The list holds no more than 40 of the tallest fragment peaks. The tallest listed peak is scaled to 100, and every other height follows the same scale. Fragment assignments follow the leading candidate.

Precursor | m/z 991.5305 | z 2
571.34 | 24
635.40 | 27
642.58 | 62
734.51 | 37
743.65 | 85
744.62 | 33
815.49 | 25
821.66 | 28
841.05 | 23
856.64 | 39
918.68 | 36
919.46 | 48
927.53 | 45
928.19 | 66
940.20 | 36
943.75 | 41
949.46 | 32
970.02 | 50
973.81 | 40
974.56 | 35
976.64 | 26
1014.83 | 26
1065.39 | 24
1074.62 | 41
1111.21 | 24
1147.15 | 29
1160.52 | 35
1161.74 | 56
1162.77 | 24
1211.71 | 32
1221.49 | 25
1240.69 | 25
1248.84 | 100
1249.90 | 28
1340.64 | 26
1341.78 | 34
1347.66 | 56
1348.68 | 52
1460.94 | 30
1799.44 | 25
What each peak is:
642.58 y5
743.65 y6
856.64 y7
943.75 y8
1074.62 y9
1161.74 y10
1248.84 y11
1347.66 y12
1460.94 y13
927.53 y16++
635.40 b5
734.51 b6
821.66 b7
1340.64 b12
918.68 b16++ or y16-H2O++
744.62 y6 isotope
1162.77 y10 isotope
1249.90 y11 isotope
1348.68 y12 isotope
Assignment: KFDMIVSSMSITPERLK (confidence 99%)
Modifications: none; Molecular formula: C87H148N22O26S2; Calculated monoisotopic mass: 1981.0377 Da; Precursor error: +4.4 ppm

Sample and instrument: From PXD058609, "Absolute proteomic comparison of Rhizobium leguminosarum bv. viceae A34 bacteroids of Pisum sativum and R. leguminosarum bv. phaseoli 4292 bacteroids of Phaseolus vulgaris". Sample conditions: material: root nodule bacteroids. The digestion used trypsin. Data were collected with CID fragmentation on LTQ Orbitrap. Expect fragment mass errors of up to 0.5 m/z.